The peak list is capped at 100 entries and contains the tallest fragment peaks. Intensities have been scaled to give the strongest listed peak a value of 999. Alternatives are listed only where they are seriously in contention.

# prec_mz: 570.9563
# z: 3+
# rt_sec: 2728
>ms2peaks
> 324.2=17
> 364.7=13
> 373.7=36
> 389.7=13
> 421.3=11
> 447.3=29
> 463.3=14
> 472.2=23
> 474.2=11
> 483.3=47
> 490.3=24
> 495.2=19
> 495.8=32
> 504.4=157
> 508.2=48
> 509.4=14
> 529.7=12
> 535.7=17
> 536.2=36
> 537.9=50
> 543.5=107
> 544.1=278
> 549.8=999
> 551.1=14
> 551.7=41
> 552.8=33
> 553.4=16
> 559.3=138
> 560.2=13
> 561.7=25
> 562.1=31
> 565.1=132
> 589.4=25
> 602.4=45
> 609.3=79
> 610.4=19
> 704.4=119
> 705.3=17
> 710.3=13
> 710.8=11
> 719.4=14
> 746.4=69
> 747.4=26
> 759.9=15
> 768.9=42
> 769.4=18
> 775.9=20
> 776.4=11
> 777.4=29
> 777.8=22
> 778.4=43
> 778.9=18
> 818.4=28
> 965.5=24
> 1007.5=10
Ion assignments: 508.2: y4; 609.3: y5 +T; 746.4: y6 +H; 373.7: y6++; 447.3: y7++ +M(ox); 1007.5: y8 +N; 504.4: y8++; 561.7: y9++ +D; 589.4: b3 +(tmtpro)-ANV; 704.4: b4 +D; 818.4: b5 +N; 965.5: b6 +M(ox); 483.3: b6++; 551.7: b7++ +H; 768.9: b11++; 472.2: b2-H2O; 543.5: b7-NH3++; 565.1: precursor-H2O+++; 509.4: y4 M+1; 610.4: y5 M+1; 705.3: b4 M+1; 747.4: y6 M+1
Rank 1: (tmtpro)-ANVDNM(ox)HTSFVR
ID confidence: secure, 99%
Monoisotopic mass: 1709.8480 Da
Matched intensity: 35%
Bonds covered: 7 of 11
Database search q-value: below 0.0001
Protein: Oligopeptide ABC transporter, periplasmic oligopeptide-binding protein OppA (KY5_5630, A0A291QGG7)
Location: 316-327
Species: Streptomyces formicae
Neutral mass: 1709.847 Da
Residues whose order the peaks leave open: A1-V3, S9-V11

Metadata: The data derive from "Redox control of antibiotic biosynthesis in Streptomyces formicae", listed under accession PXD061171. The sample originates from Streptomyces formicae. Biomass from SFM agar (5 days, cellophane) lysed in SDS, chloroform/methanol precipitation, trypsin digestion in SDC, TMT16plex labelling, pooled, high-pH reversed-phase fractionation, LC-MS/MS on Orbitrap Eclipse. Sample details: material: whole-cell biomass; medium: SFM agar; time: 5 days growth. Protein cleavage by trypsin. Data were collected with CID fragmentation on Orbitrap Eclipse. Fragments were measured at unit resolution, so match them within 0.5 m/z.